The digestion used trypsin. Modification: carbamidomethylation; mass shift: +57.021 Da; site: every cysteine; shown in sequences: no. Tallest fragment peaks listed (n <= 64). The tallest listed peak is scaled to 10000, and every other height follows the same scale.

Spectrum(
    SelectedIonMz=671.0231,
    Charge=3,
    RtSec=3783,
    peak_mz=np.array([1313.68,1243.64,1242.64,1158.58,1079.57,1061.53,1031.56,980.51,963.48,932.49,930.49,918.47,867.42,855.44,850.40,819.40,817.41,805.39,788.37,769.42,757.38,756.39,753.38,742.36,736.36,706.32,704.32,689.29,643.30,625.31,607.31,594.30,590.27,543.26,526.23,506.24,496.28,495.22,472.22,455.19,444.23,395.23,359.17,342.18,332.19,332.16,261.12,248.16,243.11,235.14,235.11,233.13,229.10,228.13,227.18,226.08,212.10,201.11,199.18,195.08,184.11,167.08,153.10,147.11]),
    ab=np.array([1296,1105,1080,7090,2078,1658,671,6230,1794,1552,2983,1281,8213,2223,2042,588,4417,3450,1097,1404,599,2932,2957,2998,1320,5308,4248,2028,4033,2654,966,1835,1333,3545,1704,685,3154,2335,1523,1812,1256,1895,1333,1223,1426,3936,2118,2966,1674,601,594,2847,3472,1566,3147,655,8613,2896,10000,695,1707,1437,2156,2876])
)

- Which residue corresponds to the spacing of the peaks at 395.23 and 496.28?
  gap=101.05; residue=threonine (T); residue mass=101.05

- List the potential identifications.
  LLPNPYAYVLNQETFTK 99%

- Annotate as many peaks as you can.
  y1 147.11, a2 199.18, b2 227.18, y2 248.16, PYA internal 332.16, y3 395.23, PNPY internal 472.22, PYAY internal 495.22, y4 496.28, PNPYA internal 543.26, PYAYV internal 594.30, y5-H2O 607.31, y5 625.31, PNPYAY internal 706.32, y6-NH3 736.36, y6 753.38, b7 769.42, y7-NH3 850.40, y7 867.42, b8 932.49, y8-NH3 963.48, y8 980.51, b9 1031.56, y9 1079.57, y10 1242.64, y10 13C 1243.64, y11 1313.68
Likely co-fragmented peptide: IPNFFHVPMILNEEGQK [z=3] - y3 332.19, y6 704.32, b6 756.39, y7 817.41, y8 930.49, y9 1061.53, y10 1158.58